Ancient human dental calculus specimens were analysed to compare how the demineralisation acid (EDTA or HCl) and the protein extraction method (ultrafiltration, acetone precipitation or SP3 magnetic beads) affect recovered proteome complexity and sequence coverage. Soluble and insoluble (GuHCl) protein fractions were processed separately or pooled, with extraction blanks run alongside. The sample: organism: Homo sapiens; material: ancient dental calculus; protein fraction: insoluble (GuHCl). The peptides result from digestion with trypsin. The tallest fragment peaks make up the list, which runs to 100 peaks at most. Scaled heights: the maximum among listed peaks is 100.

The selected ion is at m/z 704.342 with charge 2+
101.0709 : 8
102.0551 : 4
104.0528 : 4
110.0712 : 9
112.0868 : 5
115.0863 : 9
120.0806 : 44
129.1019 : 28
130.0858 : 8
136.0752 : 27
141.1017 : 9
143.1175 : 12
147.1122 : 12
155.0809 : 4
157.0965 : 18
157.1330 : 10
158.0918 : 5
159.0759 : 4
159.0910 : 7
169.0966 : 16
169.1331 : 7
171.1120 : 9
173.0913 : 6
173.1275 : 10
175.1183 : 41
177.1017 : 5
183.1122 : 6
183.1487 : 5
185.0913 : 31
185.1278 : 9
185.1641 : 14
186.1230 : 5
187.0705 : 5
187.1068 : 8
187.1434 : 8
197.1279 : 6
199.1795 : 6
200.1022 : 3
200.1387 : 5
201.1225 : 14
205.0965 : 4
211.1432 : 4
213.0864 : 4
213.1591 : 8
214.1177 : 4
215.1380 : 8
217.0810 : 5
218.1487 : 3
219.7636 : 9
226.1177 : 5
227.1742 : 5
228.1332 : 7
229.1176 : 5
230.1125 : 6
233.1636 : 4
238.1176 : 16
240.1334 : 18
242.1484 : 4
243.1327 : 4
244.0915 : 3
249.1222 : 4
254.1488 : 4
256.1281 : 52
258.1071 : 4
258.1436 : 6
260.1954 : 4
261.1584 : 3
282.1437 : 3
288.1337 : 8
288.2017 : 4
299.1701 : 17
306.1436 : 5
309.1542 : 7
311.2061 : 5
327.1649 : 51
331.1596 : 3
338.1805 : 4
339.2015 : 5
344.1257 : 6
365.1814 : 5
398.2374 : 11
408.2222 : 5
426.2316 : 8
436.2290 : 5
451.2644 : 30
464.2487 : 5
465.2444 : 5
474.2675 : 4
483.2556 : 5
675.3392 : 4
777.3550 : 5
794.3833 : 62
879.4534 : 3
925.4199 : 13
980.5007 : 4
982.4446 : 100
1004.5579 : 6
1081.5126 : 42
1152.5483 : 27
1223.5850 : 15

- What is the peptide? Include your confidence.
  SPAAVGMPM[Oxidation]DLFR (almost certain)

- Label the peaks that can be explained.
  {"immonium M": 104.0528, "immonium R-NH3": 112.0868, "immonium F": 120.0806, "int(PA-CO)": 141.1017, "int(AV-CO)": 143.1175, "a2": 157.0965, "y1-NH3": 158.0918, "int(PA)": 169.0966, "int(AV)": 171.1120, "y1": 175.1183, "b2": 185.0913, "int(DL-CO)": 201.1225, "a3": 228.1332, "int(DL)": 229.1176, "int(LF-CO)": 233.1636, "b3-H2O": 238.1176, "int(PAA)": 240.1334, "int(AAV)": 242.1484, "b3": 256.1281, "int(LF)": 261.1584, "a4": 299.1701, "b4-H2O": 309.1542, "b4": 327.1649, "int(PAAV)": 339.2015, "a5": 398.2374, "b5-H2O": 408.2222, "b5": 426.2316, "b6-H2O": 465.2444, "b6": 483.2556, "y6-NH3": 777.3550, "y6": 794.3833, "y7": 925.4199, "y8": 982.4446, "y9": 1081.5126, "y10": 1152.5483, "y11": 1223.5850}

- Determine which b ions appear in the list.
  b2, b3, b4, b5 and b6.

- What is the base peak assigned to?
  At m/z 982.4446 the ion is y8, which denotes the last 8 residues (GMPMDLFR), charge 1+.

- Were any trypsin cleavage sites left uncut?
  Zero.